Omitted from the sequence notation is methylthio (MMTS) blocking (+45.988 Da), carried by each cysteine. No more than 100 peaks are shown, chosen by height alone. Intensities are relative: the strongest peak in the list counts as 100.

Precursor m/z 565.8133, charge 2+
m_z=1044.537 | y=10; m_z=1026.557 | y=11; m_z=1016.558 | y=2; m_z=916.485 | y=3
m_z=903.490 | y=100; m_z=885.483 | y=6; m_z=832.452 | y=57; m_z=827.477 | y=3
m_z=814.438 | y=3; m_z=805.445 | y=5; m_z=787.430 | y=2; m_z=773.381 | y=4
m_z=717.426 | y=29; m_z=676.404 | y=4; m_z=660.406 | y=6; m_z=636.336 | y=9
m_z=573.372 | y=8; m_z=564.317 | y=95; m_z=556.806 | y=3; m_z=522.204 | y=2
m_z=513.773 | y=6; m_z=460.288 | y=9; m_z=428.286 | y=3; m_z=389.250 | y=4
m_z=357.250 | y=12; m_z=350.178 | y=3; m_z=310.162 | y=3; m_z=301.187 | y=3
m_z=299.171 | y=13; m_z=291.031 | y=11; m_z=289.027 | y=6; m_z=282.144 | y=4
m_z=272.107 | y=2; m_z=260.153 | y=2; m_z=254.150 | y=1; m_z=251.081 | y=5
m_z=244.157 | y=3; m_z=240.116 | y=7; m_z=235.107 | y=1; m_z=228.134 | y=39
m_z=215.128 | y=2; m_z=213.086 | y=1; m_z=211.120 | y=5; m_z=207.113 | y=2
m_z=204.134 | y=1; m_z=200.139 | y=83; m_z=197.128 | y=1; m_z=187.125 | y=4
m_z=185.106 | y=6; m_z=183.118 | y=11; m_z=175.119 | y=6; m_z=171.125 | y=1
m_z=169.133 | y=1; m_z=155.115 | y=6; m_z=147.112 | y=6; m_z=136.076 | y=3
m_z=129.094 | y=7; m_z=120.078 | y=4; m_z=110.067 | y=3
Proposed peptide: NLADGSIATLR (confident)
Modified residues: none
Chemical formula: C47H83N15O17
Calculated monoisotopic mass: 1129.6091 Da
Precursor mass error: +2.6 ppm
Explained intensity: 56%
Bonds covered: 8 of 10
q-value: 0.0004
Protein: PGM_PMM_IV domain-containing protein (HPBE_LOCUS11680, A0A183FU52)
Position in protein: 100-110
Organism: Heligmosomoides polygyrus
Neutral mass: 1129.612 Da
Cleavage: one end was not made by the enzyme
Order taken from the database: N1-L2, T9-L10
Identified fragments: 175.119 y1, 200.139 a2, 228.134 b2, 282.144 b3-NH3, 299.171 b3, 389.250 y3, 460.288 y4, 556.806 parent-H2O 2+, 573.372 y5, 660.406 y6, 717.426 y7, 814.438 y8-H2O, 832.452 y8, 885.483 y9-H2O, 903.490 y9

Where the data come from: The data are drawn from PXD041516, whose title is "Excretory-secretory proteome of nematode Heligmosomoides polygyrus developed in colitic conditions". In terms of species, the sample is from Heligmosomoides polygyrus bakeri. The sample: material: excretory-secretory products; time: L4 stage (6 days post infection). Digested with trypsin. The measurements were made on LTQ Orbitrap Elite.